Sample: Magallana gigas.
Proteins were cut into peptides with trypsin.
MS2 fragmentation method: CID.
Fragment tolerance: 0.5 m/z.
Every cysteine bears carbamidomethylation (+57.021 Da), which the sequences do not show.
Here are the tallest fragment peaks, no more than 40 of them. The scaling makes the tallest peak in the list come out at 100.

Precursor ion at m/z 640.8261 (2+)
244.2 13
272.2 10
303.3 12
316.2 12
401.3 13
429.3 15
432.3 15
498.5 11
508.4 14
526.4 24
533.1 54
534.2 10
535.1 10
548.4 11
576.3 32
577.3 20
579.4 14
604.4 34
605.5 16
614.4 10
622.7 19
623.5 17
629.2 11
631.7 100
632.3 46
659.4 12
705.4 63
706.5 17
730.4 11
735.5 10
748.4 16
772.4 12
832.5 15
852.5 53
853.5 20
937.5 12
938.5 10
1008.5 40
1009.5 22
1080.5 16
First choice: VTN(deam)LFTATEQR
Chance of being right: 98%
Runners-up: none in contention
Modified residues: deamidation on N3
Elemental formula: C55H89N15O20
Monoisotopic mass: 1279.6408 Da
Precursor error: -2.5 ppm
Protein: 3-oxoacyl-[acyl-carrier-protein] synthase (CGI_10028247, K1PR08)
Residues the ladder does not order: V1-T2, Q10-R11
Labelled peaks: y2 (303.3); y3 (432.3); y4 (533.1); y5 (604.4); y6 (705.4); y7 (852.5); y9 (1080.5); b3 (316.2); b4 (429.3); b5 (576.3); b7 (748.4); b6-H2O (659.4); b7-H2O (730.4); b8-NH3 (832.5); a4 (401.3); a5 (548.4); precursor-H2O^2 (631.7); y4 M+1 (534.2); y5 M+1 (605.5); y6 M+1 (706.5); y7 M+1 (853.5)